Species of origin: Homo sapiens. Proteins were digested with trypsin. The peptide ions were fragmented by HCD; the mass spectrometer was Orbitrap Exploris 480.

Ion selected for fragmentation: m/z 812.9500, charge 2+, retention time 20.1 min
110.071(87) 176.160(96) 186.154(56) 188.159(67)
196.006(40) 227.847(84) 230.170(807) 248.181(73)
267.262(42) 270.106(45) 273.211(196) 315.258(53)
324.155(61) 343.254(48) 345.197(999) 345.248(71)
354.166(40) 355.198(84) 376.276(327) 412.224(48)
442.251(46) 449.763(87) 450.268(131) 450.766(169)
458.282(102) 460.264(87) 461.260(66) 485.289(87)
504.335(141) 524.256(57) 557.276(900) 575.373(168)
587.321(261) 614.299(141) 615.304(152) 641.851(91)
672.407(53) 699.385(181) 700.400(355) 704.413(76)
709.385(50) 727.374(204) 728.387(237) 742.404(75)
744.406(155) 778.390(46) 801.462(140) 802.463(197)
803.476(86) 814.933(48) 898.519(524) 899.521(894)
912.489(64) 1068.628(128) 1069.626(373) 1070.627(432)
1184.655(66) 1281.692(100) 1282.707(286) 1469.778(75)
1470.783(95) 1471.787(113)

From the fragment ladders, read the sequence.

The 2+ precursor at m/z 812.9500 corresponds to a neutral mass of 1623.885 Da.

Start at 19.018 (water plus a proton) and follow the y series from the C-terminus:
y1 376.276: +357.258 = K(+229.16)
y2 504.335: +128.059 = Q
y3 575.373: +71.038 = A
y4 704.413: +129.040 = E
y5 801.462: +97.049 = P
y6 898.519: +97.057 = P
y8 1068.628: +170.109 = perhaps A + V, or G + L/I (order unknown)
The gap from the last y ion to the whole peptide (MH+) is 556.26, which corresponds to a gap of unknown composition

b series (read from the N-terminus; start 1.007, a proton):
b1 345.197: +344.190 = D with the terminal +229.16
b2 442.251: +97.054 = P
b3 557.276: +115.025 = perhaps D
b4 614.299: +57.023 = G

Across the two ladders, b 614.299 to the complement of y 898.519: 113.08 = L/I

Combined: (tmt)-DP[115.025]GLPPEAQK(tmt). These steps give only the mass of each gap. I and L are not distinguished.

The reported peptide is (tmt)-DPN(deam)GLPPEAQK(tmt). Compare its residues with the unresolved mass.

N(deam) weighs 115.027, for the gap of 115.025.
Peptide mass: 1623.887 Da (calculated).

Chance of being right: 99%
Fragment annotation: 230.170 -> cleaved tag, 270.106 -> internal-PN(deam)G, 324.155 -> internal-PPE, 345.197 -> b_1, 376.276 -> y_1, 442.251 -> b_2, 449.763 -> y_6^2, 504.335 -> y_2, 557.276 -> b_3, 575.373 -> y_3, 614.299 -> b_4, 704.413 -> y_4, 801.462 -> y_5, 898.519 -> y_6, 1068.628 -> y_8